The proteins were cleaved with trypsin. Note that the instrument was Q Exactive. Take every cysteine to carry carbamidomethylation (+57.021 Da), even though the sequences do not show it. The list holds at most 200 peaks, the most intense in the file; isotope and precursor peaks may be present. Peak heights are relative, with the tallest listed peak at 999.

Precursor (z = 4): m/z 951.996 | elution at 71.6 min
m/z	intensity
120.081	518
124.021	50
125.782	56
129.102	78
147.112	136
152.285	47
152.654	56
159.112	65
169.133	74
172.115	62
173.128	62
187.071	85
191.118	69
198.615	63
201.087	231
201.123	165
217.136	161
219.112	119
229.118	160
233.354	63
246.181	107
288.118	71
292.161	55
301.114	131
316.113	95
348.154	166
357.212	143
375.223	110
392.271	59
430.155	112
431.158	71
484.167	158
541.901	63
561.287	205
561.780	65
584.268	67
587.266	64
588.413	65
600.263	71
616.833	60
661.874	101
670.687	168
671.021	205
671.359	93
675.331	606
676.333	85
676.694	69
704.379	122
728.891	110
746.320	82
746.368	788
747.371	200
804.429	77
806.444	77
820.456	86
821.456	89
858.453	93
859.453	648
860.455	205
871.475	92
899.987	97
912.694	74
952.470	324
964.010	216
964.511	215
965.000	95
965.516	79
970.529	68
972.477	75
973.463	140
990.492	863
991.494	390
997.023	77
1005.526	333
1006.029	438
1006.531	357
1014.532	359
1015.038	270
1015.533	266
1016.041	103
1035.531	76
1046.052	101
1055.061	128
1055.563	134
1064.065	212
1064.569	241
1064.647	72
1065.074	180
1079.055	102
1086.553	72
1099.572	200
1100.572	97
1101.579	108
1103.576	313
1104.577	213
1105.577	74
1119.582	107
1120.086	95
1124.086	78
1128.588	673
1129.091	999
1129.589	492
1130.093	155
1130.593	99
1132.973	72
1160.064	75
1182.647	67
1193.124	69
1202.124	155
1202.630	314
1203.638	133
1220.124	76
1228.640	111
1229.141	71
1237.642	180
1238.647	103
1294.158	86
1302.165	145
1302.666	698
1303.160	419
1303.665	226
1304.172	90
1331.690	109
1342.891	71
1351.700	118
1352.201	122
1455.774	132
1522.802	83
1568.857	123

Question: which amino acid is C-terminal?
Residue: lysine (K).

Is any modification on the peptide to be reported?
No, nothing to report.

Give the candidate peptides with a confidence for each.
1. VSEGQTVRLEKLDIATGETVEFAEVLMIANGEEVK	0.98

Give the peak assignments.
120.081 (imm F), 129.102 (y1-H2O), 147.112 (y1), 159.112 (a2), 173.128 (int. TV-CO), 187.071 (int. EG), 191.118 (int. FA-CO), 201.087 (int. AE), 201.123 (int. TV), 219.112 (int. FA), 229.118 (int. LD), 246.181 (y2), 288.118 (int. TGE), 301.114 (int. NGE), 316.113 (int. GEE), 348.154 (int. EFA), 357.212 (y3-H2O), 375.223 (y3), 430.155 (int. NGEE), 561.287 (y5), 584.268 (b6-H2O), 661.874 (b12-H2O 2+), 675.331 (y6), 676.333 (y6 iso1), 676.694 (b19 3+), 746.368 (y7), 747.371 (y7 iso1), 820.456 (b15 2+), 859.453 (y8), 860.455 (y8 iso1), 964.010 (b18 2+), 964.511 (b18 2+ iso1), 970.529 (b9), 972.477 (y9-H2O), 973.463 (y9-NH3), 990.492 (y9), 991.494 (y9 iso1), 1005.526 (b19-H2O 2+), 1006.029 (b19-H2O 2+ iso1), 1006.531 (b19-H2O 2+ iso2), 1014.532 (b19 2+), 1015.038 (b19 2+ iso1), 1015.533 (b19 2+ iso2), 1016.041 (b19 2+ iso3), 1055.061 (b20-H2O 2+), 1055.563 (b20-H2O 2+ iso1), 1064.065 (b20 2+), 1064.569 (b20 2+ iso1), 1065.074 (b20 2+ iso2), 1086.553 (y10-NH3), 1099.572 (b10), 1100.572 (b10 iso1), 1101.579 (b10 iso2), 1103.576 (y10), 1104.577 (y10 iso1), 1105.577 (y10 iso2), 1119.582 (b21-H2O 2+), 1120.086 (b21-H2O 2+ iso1), 1128.588 (b21 2+), 1129.091 (b21 2+ iso1), 1129.589 (b21 2+ iso2), 1130.093 (b21 2+ iso3), 1193.124 (b22-H2O 2+), 1202.124 (b22 2+), 1202.630 (b22 2+ iso1), 1228.640 (b23-H2O 2+), 1229.141 (b23-H2O 2+ iso1), 1237.642 (b23 2+), 1302.165 (b24 2+), 1331.690 (y12), 1351.700 (b25 2+), 1352.201 (b25 2+ iso1), 1455.774 (b13), 1568.857 (b14)